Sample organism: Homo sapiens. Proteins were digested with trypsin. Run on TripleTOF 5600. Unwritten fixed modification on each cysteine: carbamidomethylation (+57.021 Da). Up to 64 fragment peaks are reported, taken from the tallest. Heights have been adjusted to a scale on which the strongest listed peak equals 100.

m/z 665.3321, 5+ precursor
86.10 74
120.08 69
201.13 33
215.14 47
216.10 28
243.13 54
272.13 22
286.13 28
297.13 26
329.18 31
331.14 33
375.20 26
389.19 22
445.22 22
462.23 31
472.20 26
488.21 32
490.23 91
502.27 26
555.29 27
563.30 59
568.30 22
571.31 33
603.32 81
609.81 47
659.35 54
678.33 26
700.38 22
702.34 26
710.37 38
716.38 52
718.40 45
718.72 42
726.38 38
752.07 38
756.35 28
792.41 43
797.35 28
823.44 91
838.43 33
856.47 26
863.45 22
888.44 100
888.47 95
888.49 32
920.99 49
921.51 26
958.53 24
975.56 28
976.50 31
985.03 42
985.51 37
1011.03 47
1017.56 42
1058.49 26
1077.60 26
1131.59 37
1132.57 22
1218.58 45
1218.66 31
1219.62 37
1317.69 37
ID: EIIDTNGAGDAFVGGFLSQLVSDKPLTECIR (0.60); else another sequence or form (0.40)
Measured neutral mass: 3321.624 Da
Annotated peaks:
86.10: Imm-L/I
120.08: Imm-F
215.14: a2
243.13: b2
609.81: y10++
659.35: y11++
678.33: y5
823.44: y14++
888.47: y7
1131.59: y9
1317.69: y11